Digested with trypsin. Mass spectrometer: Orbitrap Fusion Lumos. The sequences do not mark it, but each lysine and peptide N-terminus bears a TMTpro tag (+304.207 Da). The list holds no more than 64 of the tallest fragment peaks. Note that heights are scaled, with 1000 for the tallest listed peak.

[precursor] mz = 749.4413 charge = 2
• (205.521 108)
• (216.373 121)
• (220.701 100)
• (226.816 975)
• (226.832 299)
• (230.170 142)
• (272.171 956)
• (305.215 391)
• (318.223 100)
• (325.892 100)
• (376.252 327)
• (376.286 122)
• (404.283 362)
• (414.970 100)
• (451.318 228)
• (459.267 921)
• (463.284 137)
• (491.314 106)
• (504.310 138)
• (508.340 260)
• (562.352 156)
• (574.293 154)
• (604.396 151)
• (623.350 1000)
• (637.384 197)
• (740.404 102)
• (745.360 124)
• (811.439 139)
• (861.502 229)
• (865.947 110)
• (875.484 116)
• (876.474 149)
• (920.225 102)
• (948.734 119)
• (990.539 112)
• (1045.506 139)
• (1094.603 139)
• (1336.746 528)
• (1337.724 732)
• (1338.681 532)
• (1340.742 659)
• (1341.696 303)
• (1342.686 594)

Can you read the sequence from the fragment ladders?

The 2+ precursor ion, m/z 749.4413, has neutral mass 1496.868 Da.

The y series goes from the C-terminus, and its starting value is water plus a proton (19.018):
y1 451.318: +432.300 = K(+304.21)
y2 508.340: +57.022 = G
y3 637.384: +129.044 = E
y? 1094.603: +457.219 = a gap (residues unknown)
Gap between the last y ion and the whole peptide (MH+): 403.27 = V with the terminal +304.21

b-ion series, N-terminus onward, starting at 1.007 (a proton):
b1 404.283: +403.276 = V with the terminal +304.21
b2 491.314: +87.031 = S
b3 604.396: +113.082 = L/I
b5 861.502: +257.106 = possibly A + W, or E + Q
b6 990.539: +129.037 = E
From the final b ion to the whole peptide (MH+ minus water): 489.33 = possibly G + K(+304.21)

Result: VSL<gap 257.106>EGK, incomplete where a mass is shown. L stands for leucine or isoleucine, which have the same mass.

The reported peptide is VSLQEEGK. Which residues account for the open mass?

QE weighs 257.101, for the gap of 257.106.
Peptide mass: 1496.870 Da (calculated).

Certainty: almost certain, 99%
Labelled peaks: whole tag 305.215, a1 376.286, b1 404.283, y1 451.318, b2 491.314, y2 508.340, b3 604.396, y3 637.384, b5 861.502, y5-H2O 876.474, b6 990.539, y7 1094.603